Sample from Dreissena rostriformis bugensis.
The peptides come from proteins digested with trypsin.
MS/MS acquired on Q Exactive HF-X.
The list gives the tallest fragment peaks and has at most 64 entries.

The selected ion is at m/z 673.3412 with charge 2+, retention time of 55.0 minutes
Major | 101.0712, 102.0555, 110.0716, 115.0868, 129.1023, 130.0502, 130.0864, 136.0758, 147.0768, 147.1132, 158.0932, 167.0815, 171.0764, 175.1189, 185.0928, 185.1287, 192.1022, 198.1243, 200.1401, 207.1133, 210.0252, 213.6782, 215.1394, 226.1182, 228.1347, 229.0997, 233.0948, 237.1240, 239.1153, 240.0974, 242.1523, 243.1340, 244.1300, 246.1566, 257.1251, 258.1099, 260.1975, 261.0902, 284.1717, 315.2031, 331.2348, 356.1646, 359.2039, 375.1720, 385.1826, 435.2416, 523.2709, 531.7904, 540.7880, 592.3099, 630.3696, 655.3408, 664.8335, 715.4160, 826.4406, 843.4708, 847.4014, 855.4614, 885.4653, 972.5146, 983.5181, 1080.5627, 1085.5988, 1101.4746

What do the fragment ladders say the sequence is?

The precursor's neutral mass is 1344.668 Da, given m/z 673.3412 and charge 2+.

For the y series, read from the C-terminus and start from water plus a proton (19.018):
y1 147.1132: +128.0954 = K
y2 260.1975: +113.0843 = L/I
y3 331.2348: +71.0373 = A
y? 715.4160: +384.1812 = residues left unassigned
y? 843.4708: +128.0548 = Q
y? 972.5146: +129.0438 = E
y? 1085.5988: +113.0842 = L/I
Delta mass, final y ion to intact peptide (MH+): 260.08 = possibly E + M (order not shown)

That gives <gap 260.08>LEQ<gap 384.1812>ALK; these steps do not settle the rest. L is written for L/I.

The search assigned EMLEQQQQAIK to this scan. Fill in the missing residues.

EM accounts for the 260.08 gap (calc. 260.083).
QQQ accounts for the 384.1812 gap (calc. 384.176).
Its calculated mass is 1344.671 Da, and the precursor gives 1344.668.

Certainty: very high, 99%
Identified fragments: 129.1023 is y1-H2O | 147.1132 is y1 | 261.0902 is b2 | 233.0948 is a2 | 972.5146 is y8 | 826.4406 is y7-NH3 | 130.0864 is y1-NH3 | 260.1975 is y2 | 331.2348 is y3 | 843.4708 is y7 | 102.0555 is a1 | 101.0712 is Imm-Q | 1085.5988 is y9 | 715.4160 is y6 | 356.1646 is b3-H2O | 385.1826 is internal QQQ | 664.8335 is precursor-NH3 2+